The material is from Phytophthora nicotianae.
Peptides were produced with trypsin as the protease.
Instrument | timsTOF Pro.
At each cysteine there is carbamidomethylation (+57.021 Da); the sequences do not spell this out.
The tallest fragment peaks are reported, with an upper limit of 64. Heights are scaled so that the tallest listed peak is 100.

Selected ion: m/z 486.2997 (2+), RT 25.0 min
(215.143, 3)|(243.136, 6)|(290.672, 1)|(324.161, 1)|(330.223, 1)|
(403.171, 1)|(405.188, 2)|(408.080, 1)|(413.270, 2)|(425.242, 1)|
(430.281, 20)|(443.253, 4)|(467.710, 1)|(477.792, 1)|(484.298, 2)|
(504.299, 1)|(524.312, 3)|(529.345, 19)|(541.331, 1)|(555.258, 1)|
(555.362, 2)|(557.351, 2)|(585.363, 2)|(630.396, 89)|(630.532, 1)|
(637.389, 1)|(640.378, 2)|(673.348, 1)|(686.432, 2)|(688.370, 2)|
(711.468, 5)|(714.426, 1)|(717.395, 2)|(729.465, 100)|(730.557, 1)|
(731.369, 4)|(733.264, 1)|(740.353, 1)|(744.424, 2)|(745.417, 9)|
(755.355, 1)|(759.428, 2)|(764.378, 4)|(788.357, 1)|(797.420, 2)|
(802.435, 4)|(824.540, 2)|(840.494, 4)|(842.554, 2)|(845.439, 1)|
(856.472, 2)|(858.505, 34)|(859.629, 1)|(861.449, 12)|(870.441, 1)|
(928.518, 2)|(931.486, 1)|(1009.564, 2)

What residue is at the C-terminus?
Arginine, i.e. R.

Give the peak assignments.
a2+	215.143
b2+	243.136
b4-H2O+	425.242
y4+	430.281
b4+	443.253
precursor-NH3++	477.792
b5-H2O+	524.312
y5+	529.345
y6+	630.396
b6-H2O+	637.389
y7+	729.465
y8-H2O+	840.494
y8+	858.505

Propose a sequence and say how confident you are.
LEVTVLAAR (firm, 99%)

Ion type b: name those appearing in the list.
b2 and b4.